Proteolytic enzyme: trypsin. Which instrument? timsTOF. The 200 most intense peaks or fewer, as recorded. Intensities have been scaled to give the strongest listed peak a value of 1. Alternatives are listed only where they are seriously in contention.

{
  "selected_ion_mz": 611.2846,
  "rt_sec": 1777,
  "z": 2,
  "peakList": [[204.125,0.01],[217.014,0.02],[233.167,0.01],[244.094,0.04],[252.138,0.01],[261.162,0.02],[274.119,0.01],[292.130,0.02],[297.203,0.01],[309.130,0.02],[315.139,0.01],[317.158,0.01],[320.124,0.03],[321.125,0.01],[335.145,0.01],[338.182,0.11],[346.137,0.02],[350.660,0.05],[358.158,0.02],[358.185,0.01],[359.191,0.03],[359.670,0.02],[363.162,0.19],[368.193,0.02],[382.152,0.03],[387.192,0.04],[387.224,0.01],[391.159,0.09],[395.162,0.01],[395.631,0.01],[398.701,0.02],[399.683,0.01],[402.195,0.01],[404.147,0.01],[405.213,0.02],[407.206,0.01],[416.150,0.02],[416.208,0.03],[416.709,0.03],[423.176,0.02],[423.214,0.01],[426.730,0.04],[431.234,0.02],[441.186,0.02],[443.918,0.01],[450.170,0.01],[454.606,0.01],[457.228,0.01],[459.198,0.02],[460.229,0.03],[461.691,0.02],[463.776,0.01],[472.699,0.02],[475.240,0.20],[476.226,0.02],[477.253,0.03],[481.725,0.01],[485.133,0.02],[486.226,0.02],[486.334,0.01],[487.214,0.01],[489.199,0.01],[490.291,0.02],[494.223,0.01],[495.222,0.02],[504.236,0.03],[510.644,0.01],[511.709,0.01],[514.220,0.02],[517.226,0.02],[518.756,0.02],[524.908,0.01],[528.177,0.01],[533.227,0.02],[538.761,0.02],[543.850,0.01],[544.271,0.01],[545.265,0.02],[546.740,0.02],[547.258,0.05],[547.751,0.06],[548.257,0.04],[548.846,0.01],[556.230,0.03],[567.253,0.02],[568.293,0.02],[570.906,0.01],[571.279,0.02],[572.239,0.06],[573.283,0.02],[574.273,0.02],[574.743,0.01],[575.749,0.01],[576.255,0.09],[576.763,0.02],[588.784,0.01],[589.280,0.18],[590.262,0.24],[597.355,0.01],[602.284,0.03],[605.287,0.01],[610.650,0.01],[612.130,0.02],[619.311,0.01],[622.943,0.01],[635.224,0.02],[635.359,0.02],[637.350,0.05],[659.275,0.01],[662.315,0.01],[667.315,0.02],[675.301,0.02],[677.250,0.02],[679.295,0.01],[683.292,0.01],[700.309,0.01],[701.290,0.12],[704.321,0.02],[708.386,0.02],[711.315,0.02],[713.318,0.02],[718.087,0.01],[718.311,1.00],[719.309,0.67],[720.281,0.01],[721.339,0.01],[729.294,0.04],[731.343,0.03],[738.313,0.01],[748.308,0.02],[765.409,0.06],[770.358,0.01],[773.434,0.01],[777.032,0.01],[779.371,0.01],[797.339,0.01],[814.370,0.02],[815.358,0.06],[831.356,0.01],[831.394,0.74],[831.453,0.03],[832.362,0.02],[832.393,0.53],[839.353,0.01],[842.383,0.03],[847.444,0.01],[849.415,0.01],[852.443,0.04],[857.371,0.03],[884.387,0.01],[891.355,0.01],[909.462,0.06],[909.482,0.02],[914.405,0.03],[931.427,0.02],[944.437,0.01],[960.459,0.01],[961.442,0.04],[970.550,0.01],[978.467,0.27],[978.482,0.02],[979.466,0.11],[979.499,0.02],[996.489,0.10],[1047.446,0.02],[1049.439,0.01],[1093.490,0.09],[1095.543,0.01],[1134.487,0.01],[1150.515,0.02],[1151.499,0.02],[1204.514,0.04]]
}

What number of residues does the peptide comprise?
Number of residues: 10.

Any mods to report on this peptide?
None.

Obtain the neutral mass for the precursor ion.
The expression (m/z − 1.00728) × 2 evaluates to 1220.555 Da.

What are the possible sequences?
  AGDFLENHYR (confidence 99%)

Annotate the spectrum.
y5 = 718.31; y6 = 831.39; y5 iso1 = 719.31; y6 iso1 = 832.39; y3 = 475.24; a4 = 363.16; y4 = 589.28; y5-NH3 = 701.29; y2 = 338.18; b4 = 391.16; y8 = 1093.49; y5-H2O++ = 350.66; y8++ = 547.26; b3 = 244.09; y7-NH3 = 961.44; y6++ = 416.21; b5 = 504.24; y6++ iso1 = 416.71; int GDF = 320.12; precursor-H2O++ = 602.28; y9 = 1150.52; y6-NH3 = 814.37; b5-H2O = 486.23; y5++ = 359.67; y9-NH3++ = 567.25; b9 = 1047.45; y7 = 978.48; int GDF iso1 = 321.13; y5-H2O = 700.31; y6-H2O++ = 407.21; y7-H2O = 960.46; y3-H2O = 457.23; b8 = 884.39

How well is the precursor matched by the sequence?
Theoretical m/z = 611.2860, thus error = -2.3 ppm.

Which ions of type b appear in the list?
b3, b4, b5, b8 and b9.

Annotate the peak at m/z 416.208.
The signal at m/z 416.208 is annotated y6++: the last 6 residues (LENHYR), charge 2+.